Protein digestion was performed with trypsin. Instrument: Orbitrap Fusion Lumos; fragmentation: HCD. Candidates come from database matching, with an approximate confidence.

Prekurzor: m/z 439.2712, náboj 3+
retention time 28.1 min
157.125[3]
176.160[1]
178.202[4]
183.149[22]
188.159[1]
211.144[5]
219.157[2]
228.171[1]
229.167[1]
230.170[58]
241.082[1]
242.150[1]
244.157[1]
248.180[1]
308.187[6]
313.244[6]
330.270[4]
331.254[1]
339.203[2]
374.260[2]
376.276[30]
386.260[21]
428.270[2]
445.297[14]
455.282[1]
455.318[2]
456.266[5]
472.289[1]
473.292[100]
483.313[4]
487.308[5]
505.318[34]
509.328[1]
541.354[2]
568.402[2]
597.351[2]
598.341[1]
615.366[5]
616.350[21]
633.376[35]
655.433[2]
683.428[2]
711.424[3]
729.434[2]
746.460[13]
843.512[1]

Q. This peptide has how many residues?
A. A total of 7 residues.

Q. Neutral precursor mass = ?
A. Mass (neutral) 1314.792 Da, computed as (m/z − 1.00728) × 3.

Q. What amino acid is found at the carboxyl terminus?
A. Lysine, i.e. K.

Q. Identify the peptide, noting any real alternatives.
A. DK(+229.16)PLQEK(+229.16) (0.99)

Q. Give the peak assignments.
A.
y1 +K(+229.16) 376.276
y2 +E 505.318
y3 +Q 633.376
y4 +L 746.460
y5 +P 843.512
b2 +DK(+229.16) 473.292
b4 +PL 683.428
y2-H2O 487.308
y2-H2O^2+ 244.157
y3-H2O 615.366
y3-NH3 616.350
y3-H2O^2+ 308.187
y4-NH3 729.434
b2-H2O 455.282
b2-NH3 456.266
a2 445.297
a4 655.433
int PL-CO 183.149
int PL 211.144
int LQ 242.150
int PLQ 339.203
int K(+229.16)P 455.318
int K(+229.16)PL 568.402
tag ion 230.170

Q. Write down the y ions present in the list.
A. y1, y2, y3, y4 and y5.

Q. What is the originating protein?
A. Lanosterol 14-alpha demethylase (Cyp51a1, Q8K0C4), residues 330 to 336.